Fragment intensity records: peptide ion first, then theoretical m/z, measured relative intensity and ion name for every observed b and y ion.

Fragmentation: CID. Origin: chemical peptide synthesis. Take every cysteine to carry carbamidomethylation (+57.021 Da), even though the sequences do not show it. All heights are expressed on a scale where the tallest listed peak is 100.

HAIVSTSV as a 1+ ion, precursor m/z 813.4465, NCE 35
306.166=2% <y_3>
322.187=42% <b_3>
393.198=15% <y_4>
421.256=100% <b_4>
492.266=9% <y_5>
508.288=38% <b_5>
605.350=24% <y_6>
609.336=55% <b_6>
676.388=2% <y_7>
696.367=89% <b_7>

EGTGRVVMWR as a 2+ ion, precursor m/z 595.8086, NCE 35
175.119=3% <y_1>
345.140=2% <b_4>
361.198=6% <y_2>
423.742=2% <y_6++>
452.253=2% <y_7++>
492.239=14% <y_3>
501.242=4% <b_5>
502.777=2% <y_8++>
531.287=100% <y_9++>
591.307=6% <y_4>
690.376=14% <y_5>
699.378=6% <b_7>
830.419=12% <b_8>
1016.498=13% <b_9>

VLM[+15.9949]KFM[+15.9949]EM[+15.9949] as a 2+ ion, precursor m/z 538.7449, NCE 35
166.053=4% <y_1>
213.160=24% <b_2>
295.096=7% <y_2>
360.195=10% <b_3>
432.669=25% <y_6++>
442.131=8% <y_3>
456.222=2% <b_7++>
488.290=6% <b_4>
489.211=56% <y_7++>
589.200=12% <y_4>
635.359=6% <b_5>
717.295=34% <y_5>
782.394=17% <b_6>
864.330=100% <y_6>
911.437=14% <b_7>
977.414=3% <y_7>

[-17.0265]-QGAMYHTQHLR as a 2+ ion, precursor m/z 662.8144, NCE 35
240.098=2% <b_3>
288.203=7% <y_2>
371.138=10% <b_4>
396.217=13% <y_6++>
425.262=20% <y_3>
450.687=2% <b_8++>
477.749=12% <y_7++>
519.217=3% <b_9++>
534.202=7% <b_5>
543.269=5% <y_8++>
553.320=24% <y_4>
575.759=3% <b_10++>
578.788=3% <y_9++>
654.368=100% <y_5>
671.261=9% <b_6>
772.308=13% <b_7>
791.427=50% <y_6>
900.367=8% <b_8>
954.490=10% <y_7>
1037.426=9% <b_9>
1150.510=11% <b_10>

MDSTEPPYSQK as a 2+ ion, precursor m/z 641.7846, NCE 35
247.075=3% <b_2>
334.107=2% <b_3>
360.190=1% <y_6++>
362.203=6% <y_3>
435.154=2% <b_4>
518.751=4% <y_9++>
564.197=33% <b_5>
576.264=2% <y_10++>
622.320=3% <y_5>
719.372=100% <y_6>
848.415=8% <y_7>
921.366=6% <b_8>
949.463=4% <y_8>
1036.495=7% <y_9>
1136.456=2% <b_10>
1151.521=2% <y_10>

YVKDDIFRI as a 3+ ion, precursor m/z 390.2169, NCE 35
218.139=8% <y_3++>
263.139=8% <b_2>
274.681=4% <y_4++>
288.203=6% <y_2>
311.148=14% <b_5++>
367.690=22% <b_6++>
435.271=100% <y_3>
453.756=50% <y_7++>
503.290=27% <y_8++>
519.274=5% <b_8++>
548.355=5% <y_4>
621.288=25% <b_5>
734.372=3% <b_6>

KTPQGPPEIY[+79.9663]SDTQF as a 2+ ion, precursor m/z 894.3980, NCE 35
294.145=3% <y_2>
327.203=1% <b_3>
395.193=4% <y_3>
455.261=8% <b_4>
510.219=1% <y_4>
512.283=5% <b_5>
597.251=3% <y_5>
609.336=2% <b_6>
639.792=2% <b_11++>
697.305=10% <b_12++>
706.388=4% <b_7>
747.829=27% <b_13++>
811.859=100% <b_14++>
835.431=15% <b_8>
840.281=11% <y_6>
948.515=32% <b_9>
953.365=7% <y_7>
1082.408=1% <y_8>
1179.461=3% <y_9>
1191.545=22% <b_10>
1276.513=13% <y_10>
1278.577=9% <b_11>
1333.535=21% <y_11>
1393.604=30% <b_12>
1494.651=36% <b_13>
1558.646=25% <y_13>